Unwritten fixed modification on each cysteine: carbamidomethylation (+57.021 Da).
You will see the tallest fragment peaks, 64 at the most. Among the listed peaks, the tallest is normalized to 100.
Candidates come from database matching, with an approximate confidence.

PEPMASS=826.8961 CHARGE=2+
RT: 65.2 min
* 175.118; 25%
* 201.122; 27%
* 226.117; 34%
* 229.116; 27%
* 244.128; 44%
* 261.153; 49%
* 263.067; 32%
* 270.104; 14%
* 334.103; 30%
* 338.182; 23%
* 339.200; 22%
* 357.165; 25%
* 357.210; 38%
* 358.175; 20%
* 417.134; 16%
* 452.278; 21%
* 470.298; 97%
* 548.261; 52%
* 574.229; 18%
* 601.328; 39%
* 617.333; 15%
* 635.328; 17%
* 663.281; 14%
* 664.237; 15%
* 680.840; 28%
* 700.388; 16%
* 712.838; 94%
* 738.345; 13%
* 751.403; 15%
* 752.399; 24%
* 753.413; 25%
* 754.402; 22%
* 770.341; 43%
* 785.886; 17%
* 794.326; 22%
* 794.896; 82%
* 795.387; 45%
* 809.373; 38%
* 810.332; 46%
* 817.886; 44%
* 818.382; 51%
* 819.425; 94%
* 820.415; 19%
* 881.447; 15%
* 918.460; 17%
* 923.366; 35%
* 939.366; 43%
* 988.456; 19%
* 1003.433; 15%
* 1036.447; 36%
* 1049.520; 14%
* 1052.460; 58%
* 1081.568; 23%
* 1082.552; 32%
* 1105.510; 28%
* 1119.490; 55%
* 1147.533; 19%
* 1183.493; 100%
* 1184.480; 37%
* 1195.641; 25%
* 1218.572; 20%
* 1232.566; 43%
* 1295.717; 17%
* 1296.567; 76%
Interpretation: IDKLM(ox)IEMDGTENK (0.55); alternatively IDKLMIEM(ox)DGTENK (0.45)
The fragments leave the site open.
Precursor neutral mass: 1651.778 Da
Explained peaks (top candidate): 201.122 = a2; 229.116 = b2; 244.128 = y2-NH3; 261.153 = y2; 339.200 = b3-H2O; 357.210 = b3; 452.278 = b4-H2O; 470.298 = b4; 548.261 = y5; 617.333 = b5; 663.281 = y6; 680.840 = y12-CH4SO++; 712.838 = y12++; 738.345 = y13-CH4SO++; 770.341 = y13++; 794.326 = y7; 817.886 = p-H2O++; 818.382 = p-NH3++; 923.366 = y8; 1036.447 = y9; 1105.510 = b9; 1119.490 = y10-CH4SO; 1183.493 = y10; 1232.566 = y11-CH4SO; 1296.567 = y11

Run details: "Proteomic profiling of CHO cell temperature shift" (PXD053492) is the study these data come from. The biological source of the sample is Cricetulus griseus. Digestion: trypsin. Recorded with HCD fragmentation (instrument: Orbitrap Eclipse).